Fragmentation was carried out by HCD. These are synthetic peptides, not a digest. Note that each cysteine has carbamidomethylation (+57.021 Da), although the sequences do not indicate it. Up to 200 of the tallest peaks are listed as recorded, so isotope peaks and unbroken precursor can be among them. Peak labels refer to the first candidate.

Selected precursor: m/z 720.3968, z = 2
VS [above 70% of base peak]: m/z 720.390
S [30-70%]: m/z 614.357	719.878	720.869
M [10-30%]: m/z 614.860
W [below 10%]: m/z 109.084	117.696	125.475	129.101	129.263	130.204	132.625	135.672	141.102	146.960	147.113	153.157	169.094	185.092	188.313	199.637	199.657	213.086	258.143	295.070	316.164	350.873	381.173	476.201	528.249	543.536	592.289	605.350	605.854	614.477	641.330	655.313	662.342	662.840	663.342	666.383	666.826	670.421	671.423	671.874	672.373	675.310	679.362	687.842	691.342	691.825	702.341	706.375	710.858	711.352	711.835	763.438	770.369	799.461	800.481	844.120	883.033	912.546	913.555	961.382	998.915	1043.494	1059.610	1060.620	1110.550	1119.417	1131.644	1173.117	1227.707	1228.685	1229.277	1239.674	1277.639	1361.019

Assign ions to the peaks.
147.113 -> y1 | 670.421 -> y6 | 799.461 -> y7 | 912.546 -> y8 | 1059.610 -> y9 | 1227.707 -> y11 | 614.357 -> y11 2+ | 671.874 -> y12 2+ | 213.086 -> b2 | 381.173 -> b4 | 528.249 -> b5 | 641.330 -> b6 | 770.369 -> b7 | 129.101 -> y1-H2O | 258.143 -> y2-NH3 | 605.350 -> y11-H2O 2+ | 605.854 -> y11-NH3 2+ | 185.092 -> a2 | 316.164 -> internal PAF | 614.860 -> y11 2+ iso1 | 671.423 -> y6 iso1 | 672.373 -> y12 2+ iso1 | 913.555 -> y8 iso1 | 1060.620 -> y9 iso1

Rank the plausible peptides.
PDPAFIEPKGIQK [0.99]